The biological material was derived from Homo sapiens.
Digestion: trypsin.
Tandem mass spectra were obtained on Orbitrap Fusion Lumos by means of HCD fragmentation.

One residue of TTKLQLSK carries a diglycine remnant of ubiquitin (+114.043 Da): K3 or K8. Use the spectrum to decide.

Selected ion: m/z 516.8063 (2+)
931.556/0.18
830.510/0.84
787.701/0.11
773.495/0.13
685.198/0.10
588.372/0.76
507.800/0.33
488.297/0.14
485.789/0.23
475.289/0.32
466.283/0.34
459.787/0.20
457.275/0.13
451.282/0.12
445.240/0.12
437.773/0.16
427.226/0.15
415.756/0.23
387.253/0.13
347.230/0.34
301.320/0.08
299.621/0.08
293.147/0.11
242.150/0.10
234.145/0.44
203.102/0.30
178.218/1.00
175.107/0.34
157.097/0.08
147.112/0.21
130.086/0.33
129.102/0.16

Position of the modification: K3. Written out: TTK(gg)LQLSK. The evidence from y2 at 234.145, y3 at 347.230 and y5 at 588.372 fits K3 and not K8.

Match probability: 0.99
Ion assignments:
y6: 830.510
y5: 588.372
y2: 234.145
y3: 347.230
y7²⁺: 466.283
a2: 175.107
y1-NH3: 130.086
precursor-H2O²⁺: 507.800
y4: 475.289
b2: 203.102
y6²⁺: 415.756
y1: 147.112
y7: 931.556
y1-H2O: 129.102
b3-H2O: 427.226
y4-H2O: 457.275
b3: 445.240
internal LQ: 242.150